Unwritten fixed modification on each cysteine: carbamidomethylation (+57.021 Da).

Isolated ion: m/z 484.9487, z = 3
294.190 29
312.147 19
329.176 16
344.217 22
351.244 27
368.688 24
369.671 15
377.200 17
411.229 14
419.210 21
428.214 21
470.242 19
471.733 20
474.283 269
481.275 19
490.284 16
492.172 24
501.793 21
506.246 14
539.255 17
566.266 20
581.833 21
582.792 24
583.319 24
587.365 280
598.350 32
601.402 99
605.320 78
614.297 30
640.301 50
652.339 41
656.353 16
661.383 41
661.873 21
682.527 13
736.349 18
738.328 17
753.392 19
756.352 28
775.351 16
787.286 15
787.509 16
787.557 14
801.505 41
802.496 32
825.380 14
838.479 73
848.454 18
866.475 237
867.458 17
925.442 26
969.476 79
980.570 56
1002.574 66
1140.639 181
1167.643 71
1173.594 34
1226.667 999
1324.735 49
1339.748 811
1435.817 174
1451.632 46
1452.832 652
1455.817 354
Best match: IISHSNK[+86.0368]LWLR [90%]
Mods: hydroxyisobutyrylation on K7
Formula: C67H109N19O17
Calculated monoisotopic mass: 1451.8249 Da
Error: -0.4 ppm
Share of listed intensity explained: 67%
Bond coverage: 7 of 10
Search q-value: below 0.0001
Source protein: Cubilin (Cubn, Q9JLB4)
Location: 1132-1142
Species: Mus musculus
Precursor neutral mass: 1451.824 Da
Order not shown by the fragments: S3-H4, S5-N6, L10-R11
Matched peaks: y3 +WLR = 474.283, y4 +L = 587.365, y4²⁺ = 294.190, y5 +K[+86.0368] = 801.505, y7 +SN = 1002.574, y7²⁺ = 501.793, y9 +SH = 1226.667, y10 +I = 1339.748, b6 = 652.339, b7 +K[+86.0368] = 866.475, b8²⁺ +L = 490.284, b9²⁺ +W = 583.319, y9-NH3²⁺ = 605.320, y10-H2O²⁺ = 661.383, y10-NH3²⁺ = 661.873, b7-H2O = 848.454, b8-H2O²⁺ = 481.275, a7 = 838.479, parent = 1452.832

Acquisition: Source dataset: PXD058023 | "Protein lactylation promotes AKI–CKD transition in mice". Sample source (organism): Mus musculus. Conditions of this sample: material: kidney. The digestion used trypsin. Spectrometer: timsTOF Pro. Multiply charged fragments may be listed at their singly charged m/z, since the data were charge-deconvoluted.